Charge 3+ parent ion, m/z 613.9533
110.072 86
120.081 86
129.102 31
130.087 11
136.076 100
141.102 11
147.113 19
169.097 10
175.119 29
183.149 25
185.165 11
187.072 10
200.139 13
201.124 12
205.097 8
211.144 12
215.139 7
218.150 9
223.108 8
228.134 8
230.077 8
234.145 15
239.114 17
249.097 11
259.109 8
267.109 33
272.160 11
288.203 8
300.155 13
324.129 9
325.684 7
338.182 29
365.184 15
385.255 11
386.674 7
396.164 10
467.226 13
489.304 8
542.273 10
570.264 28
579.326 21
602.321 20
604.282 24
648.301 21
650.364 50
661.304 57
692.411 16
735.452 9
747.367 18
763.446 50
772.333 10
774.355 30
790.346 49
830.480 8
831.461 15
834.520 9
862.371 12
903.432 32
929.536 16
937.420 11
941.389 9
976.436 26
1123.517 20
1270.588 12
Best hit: HEFGVFGYLEGHEYR (99%)
Elemental formula: C86H114N22O24; Calculated monoisotopic mass: 1838.8376 Da; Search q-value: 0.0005; Order taken from the database: H1-E2, F3-V5
Ions assigned:
110.072 86 immonium H
120.081 86 immonium F
129.102 31 n/a
130.087 11 n/a
136.076 100 immonium Y
141.102 11 n/a
147.113 19 n/a
169.097 10 n/a
175.119 29 y1
183.149 25 n/a
185.165 11 n/a
187.072 10 EG internal
200.139 13 n/a
201.124 12 n/a
205.097 8 FG internal
211.144 12 n/a
215.139 7 n/a
218.150 9 n/a
223.108 8 n/a
228.134 8 n/a
230.077 8 n/a
234.145 15 n/a
239.114 17 a2
249.097 11 b2-H2O
259.109 8 n/a
267.109 33 b2
272.160 11 n/a
288.203 8 n/a
300.155 13 LEG internal
324.129 9 EGH internal
325.684 7 n/a
338.182 29 y2
365.184 15 n/a
385.255 11 n/a
386.674 7 y6-H2O++
396.164 10 b3-H2O
467.226 13 y3
489.304 8 n/a
542.273 10 a5
570.264 28 b5
579.326 21 n/a
602.321 20 n/a
604.282 24 y4
648.301 21 n/a
650.364 50 n/a
661.304 57 y5
692.411 16 n/a
735.452 9 n/a
747.367 18 n/a
763.446 50 n/a
772.333 10 y6-H2O
774.355 30 b7
790.346 49 y6
830.480 8 n/a
831.461 15 n/a
834.520 9 n/a
862.371 12 n/a
903.432 32 y7
929.536 16 n/a
937.420 11 b8
941.389 9 n/a
976.436 26 n/a
1123.517 20 y9
1270.588 12 y10

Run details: The study covers Spodoptera frugiperda and Trichoplusia ni. Sample details: strain: Sf21; material: cells; extract: tryptic peptides, high pH reversed-phase prefractionated; method: MaxQuant Andromeda peak list, HCD FTMS. Enzyme: trypsin. Where isotope peaks gave a fragment's charge, it was converted to its singly charged m/z.